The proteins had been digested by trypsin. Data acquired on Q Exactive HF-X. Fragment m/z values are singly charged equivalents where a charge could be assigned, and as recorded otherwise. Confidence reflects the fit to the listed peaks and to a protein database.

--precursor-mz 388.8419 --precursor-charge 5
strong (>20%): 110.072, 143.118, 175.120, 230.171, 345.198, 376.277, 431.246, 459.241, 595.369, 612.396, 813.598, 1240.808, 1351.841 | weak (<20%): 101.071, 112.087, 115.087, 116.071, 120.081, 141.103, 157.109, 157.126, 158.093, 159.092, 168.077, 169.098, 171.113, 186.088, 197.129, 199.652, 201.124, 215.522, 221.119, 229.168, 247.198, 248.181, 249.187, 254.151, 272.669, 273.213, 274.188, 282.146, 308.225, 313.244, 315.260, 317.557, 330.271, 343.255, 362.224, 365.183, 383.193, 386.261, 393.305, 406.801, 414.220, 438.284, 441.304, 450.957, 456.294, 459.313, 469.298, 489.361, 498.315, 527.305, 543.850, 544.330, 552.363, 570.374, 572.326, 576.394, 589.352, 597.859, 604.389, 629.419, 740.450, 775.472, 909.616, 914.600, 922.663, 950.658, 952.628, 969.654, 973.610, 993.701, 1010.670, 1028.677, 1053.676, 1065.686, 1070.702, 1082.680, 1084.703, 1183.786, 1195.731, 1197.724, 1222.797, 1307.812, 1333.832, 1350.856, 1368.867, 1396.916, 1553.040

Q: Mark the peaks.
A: y1 = 175.120 | y5 = 612.396 | y6 = 969.654 | y7 = 1070.702 | y8 = 1183.786 | y9 = 1240.808 | y10 = 1368.867 | b1 = 345.198 | b2 = 459.241 | b3 = 572.326 | y1-H2O = 157.109 | y1-NH3 = 158.093 | y4-NH3 = 498.315 | y5-NH3 = 595.369 | y6-NH3 = 952.628 | y7-NH3 = 1053.676 | y9-H2O = 1222.797 | y10-H2O = 1350.856 | y10-NH3 = 1351.841 | a2 = 431.246 | a3 = 544.330 | internal-PA-CO = 141.103 | internal-GI-CO = 143.118 | internal-PA = 169.098 | internal-GI = 171.113 | internal-QG = 186.088 | internal-PAIR = 438.284 | internal-TK[+229.1629]-H2O = 441.304 | internal-TK[+229.1629] = 459.313 | internal-GITK[+229.1629] = 629.419 | Imm-Q = 101.071 | Imm-R-NH3 = 112.087 | intact tag = 230.171

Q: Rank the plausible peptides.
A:
1. [+229.1629]-DNIQGITK[+229.1629]PAIRR: 0.99